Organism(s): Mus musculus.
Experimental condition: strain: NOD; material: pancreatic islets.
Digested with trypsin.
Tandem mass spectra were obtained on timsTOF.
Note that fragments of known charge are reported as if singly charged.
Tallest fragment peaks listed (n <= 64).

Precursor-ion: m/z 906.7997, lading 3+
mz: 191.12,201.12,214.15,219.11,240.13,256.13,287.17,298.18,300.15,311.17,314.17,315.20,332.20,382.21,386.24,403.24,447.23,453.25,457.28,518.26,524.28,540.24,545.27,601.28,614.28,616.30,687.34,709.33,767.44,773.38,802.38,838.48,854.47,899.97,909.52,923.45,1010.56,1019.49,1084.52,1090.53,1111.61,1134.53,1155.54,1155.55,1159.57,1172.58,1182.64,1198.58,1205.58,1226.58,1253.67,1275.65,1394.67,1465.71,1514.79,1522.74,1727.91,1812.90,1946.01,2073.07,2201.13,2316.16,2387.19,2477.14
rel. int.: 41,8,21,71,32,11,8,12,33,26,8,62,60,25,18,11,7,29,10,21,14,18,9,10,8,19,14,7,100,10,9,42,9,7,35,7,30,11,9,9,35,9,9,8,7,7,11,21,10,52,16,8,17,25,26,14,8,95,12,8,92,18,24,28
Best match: unassigned